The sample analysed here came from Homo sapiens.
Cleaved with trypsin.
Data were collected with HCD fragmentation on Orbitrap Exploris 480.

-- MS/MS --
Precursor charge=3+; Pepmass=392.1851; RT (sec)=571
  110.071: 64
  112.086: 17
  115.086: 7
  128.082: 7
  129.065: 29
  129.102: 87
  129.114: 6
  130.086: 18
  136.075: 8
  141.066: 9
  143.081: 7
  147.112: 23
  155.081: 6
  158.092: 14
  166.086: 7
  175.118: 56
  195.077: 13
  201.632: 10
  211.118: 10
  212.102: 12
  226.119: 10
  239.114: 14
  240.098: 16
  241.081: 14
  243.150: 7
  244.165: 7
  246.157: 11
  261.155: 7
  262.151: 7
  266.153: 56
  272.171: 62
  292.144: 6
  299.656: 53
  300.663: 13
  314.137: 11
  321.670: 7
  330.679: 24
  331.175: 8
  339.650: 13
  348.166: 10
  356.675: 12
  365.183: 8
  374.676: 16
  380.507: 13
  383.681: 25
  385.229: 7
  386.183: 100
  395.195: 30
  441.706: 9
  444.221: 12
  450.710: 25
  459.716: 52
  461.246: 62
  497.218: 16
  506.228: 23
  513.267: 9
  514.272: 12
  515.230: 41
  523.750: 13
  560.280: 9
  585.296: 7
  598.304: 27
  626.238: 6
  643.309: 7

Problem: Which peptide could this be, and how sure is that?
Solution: QQEEEERAR, probability 0.99

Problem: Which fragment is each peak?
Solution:
mz,ion
175.118,y1
246.157,y2
201.632,y3(2+)
266.153,y4(2+)
395.195,y6(2+)
459.716,y7(2+)
523.750,y8(2+)
158.092,y1-NH3
385.229,y3-NH3
514.272,y4-NH3
643.309,y5-NH3
321.670,y5-H2O(2+)
450.710,y7-H2O(2+)
515.230,y8-NH3(2+)
239.114,b2-H2O
240.098,b2-NH3
626.238,b5-H2O
386.183,prec-H2O(3+)
112.086,imm. R-NH3
129.114,imm. R

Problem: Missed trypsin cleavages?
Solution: Cleavage did not occur after R7; the total is 1.

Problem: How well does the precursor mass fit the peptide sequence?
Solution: Theory gives m/z 392.1864; the error is then -3.4 ppm.

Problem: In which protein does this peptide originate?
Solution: Zinc finger CCCH domain-containing protein 4 (ZC3H4, Q9UPT8), residues 777 to 785.